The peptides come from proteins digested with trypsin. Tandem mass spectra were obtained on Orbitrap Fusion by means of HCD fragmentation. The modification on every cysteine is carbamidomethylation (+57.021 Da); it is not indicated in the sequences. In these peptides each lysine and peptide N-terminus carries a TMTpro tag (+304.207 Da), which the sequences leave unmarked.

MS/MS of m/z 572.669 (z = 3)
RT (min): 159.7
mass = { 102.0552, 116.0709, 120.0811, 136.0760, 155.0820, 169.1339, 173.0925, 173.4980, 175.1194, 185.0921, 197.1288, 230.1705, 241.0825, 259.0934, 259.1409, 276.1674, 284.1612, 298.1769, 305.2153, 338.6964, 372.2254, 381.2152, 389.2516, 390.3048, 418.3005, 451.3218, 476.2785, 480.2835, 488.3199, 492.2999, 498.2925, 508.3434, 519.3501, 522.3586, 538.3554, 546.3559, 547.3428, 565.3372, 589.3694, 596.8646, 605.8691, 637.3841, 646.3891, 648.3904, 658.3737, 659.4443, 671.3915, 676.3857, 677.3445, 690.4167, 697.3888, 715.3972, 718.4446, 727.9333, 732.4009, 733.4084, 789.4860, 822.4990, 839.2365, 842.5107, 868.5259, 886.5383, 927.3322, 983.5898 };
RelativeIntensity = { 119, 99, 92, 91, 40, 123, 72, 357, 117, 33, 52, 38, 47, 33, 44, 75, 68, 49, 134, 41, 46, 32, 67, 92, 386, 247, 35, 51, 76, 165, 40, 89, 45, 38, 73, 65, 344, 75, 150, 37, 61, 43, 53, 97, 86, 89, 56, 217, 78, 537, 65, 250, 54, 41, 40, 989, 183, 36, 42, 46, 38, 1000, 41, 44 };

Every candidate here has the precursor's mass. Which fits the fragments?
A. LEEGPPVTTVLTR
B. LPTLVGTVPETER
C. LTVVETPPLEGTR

A
Tally of matched b and y ions: 14 for A, 2 for B and 4 for C.

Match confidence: very strong, 99%
Identified fragments: 886.5383 is y8; 733.4084 is b4; 690.4167 is y6; 418.3005 is b1; 547.3428 is b2; 715.3972 is b4-H2O; 676.3857 is b3; 789.4860 is y7; 492.2999 is y9^2; 589.3694 is y5; 305.2153 is whole tag; 169.1339 is internal-PV-CO; 102.0552 is immonium E; 175.1194 is y1; 648.3904 is a3; 390.3048 is a1; 658.3737 is b3-H2O; 488.3199 is y4; 276.1674 is y2; 389.2516 is y3; 197.1288 is internal-PV; 298.1769 is internal-PVT; 241.0825 is internal-EE-H2O; 372.2254 is y3-NH3; 519.3501 is a2; 983.5898 is y9; 259.1409 is y2-NH3; 498.2925 is internal-PVTTV; 155.0820 is internal-GP; 868.5259 is y8-H2O; 259.0934 is internal-EE